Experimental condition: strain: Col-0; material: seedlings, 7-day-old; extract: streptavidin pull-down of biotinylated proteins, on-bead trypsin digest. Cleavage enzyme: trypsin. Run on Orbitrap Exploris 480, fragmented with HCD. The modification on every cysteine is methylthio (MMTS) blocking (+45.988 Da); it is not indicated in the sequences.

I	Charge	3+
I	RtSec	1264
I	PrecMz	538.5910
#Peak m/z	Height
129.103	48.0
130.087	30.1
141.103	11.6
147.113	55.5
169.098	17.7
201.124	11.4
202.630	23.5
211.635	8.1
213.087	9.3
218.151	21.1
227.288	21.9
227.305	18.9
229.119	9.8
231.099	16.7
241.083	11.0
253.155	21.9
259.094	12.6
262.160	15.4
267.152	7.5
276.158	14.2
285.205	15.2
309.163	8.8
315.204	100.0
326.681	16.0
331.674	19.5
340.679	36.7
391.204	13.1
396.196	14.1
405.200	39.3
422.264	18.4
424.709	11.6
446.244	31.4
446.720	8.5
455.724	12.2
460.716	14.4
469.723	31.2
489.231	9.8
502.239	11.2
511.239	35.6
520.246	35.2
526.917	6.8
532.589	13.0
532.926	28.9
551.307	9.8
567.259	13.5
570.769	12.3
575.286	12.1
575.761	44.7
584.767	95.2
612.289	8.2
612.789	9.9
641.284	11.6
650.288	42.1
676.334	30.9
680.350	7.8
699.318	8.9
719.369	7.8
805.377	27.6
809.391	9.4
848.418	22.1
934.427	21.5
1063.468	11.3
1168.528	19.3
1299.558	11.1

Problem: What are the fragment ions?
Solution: 147.11 = y1 +K, 218.15 = y2 +A, 315.20 = y3 +P, 446.24 = y4 +M, 575.29 = y5 +E, 676.33 = y6 +T, 805.38 = y7 +E, 934.43 = y8 +E, 1063.47 = y9 +E, 285.21 = b2 +RK, 422.26 = b3 +H, 211.64 = b3 2+, 551.31 = b4 +E, 276.16 = b4 2+, 680.35 = b5 +E, 340.68 = b5 2+, 809.39 = b6 +E, 405.20 = b6 2+, 469.72 = b7 2+ +E, 520.25 = b8 2+ +T, 1168.53 = b9 +E, 584.77 = b9 2+, 1299.56 = b10 +M, 650.29 = b10 2+, 129.10 = y1-H2O, 130.09 = y1-NH3, 201.12 = y2-NH3, 202.63 = b3-H2O 2+, 267.15 = b4-H2O 2+, 331.67 = b5-H2O 2+, 396.20 = b6-H2O 2+, 460.72 = b7-H2O 2+, 511.24 = b8-H2O 2+, 575.76 = b9-H2O 2+, 641.28 = b10-H2O 2+, 532.59 = p-H2O 3+, 141.10 = PA-CO internal, 169.10 = PA internal, 213.09 = ET-H2O internal, 231.10 = ET internal, 241.08 = EE-H2O internal, 259.09 = EE internal

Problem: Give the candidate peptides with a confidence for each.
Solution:
1. RKHEEEETEMPAK 0.99